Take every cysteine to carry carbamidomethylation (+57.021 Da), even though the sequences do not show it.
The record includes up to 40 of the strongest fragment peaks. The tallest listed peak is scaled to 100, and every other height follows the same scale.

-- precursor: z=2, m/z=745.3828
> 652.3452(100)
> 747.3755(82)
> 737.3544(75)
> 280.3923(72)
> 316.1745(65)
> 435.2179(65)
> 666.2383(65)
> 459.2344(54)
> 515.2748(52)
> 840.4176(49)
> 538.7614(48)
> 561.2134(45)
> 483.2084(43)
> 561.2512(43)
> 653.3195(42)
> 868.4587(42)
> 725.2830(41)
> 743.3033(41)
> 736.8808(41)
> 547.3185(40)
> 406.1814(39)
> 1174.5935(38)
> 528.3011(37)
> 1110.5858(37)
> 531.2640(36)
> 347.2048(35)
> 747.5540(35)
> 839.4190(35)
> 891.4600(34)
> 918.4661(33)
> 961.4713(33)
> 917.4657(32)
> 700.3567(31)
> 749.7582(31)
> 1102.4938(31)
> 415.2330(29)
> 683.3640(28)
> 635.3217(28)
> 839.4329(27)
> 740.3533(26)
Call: ALMVSAHQHPATAR
Conf.: 75%
Fragment annotation:
- y3, 347.2048
- b4, 415.2330
- y8(2+), 459.2344
- y6-NH3, 635.3217
- y6, 652.3452
- y12(2+), 653.3195
- y8, 917.4657
- y8 iso1, 918.4661
- y11, 1174.5935

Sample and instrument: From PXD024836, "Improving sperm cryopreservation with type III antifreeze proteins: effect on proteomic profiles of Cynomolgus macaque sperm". Experimental condition: organism: Macaca fascicularis; material: sperm. The proteins were cleaved with trypsin. Recorded on timsTOF Pro.